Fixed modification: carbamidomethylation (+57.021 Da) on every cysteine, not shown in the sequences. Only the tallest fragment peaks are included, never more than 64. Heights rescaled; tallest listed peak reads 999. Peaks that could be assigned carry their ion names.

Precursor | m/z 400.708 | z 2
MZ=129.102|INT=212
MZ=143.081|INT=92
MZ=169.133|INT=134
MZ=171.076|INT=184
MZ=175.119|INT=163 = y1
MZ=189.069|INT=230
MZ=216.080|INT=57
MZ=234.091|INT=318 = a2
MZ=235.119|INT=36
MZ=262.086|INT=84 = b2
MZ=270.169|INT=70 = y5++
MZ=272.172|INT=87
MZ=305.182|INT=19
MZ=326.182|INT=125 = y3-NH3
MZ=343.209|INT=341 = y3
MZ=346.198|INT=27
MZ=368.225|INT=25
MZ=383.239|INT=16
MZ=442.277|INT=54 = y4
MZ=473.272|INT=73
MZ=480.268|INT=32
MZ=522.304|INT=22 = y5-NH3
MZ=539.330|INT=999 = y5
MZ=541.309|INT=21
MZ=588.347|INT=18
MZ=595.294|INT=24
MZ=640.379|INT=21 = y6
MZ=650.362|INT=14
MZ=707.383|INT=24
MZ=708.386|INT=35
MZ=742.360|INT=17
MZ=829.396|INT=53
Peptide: CTPVPAR
Confidence: 99%
Mods: only the fixed ones; Monoisotopic mass: 799.4011 Da; Matched intensity: 61%; Backbone bonds with an ion: 5 of 6; Protein: General transcription factor 3C polypeptide 1 (GTF3C1, Q12789); Location: 1681-1687; Residues the ladder does not order: P5-A6

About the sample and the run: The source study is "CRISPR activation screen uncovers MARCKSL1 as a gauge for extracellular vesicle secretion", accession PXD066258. Sample from Homo sapiens. Enzymatic digestion was performed using trypsin. The data were collected using HCD fragmentation.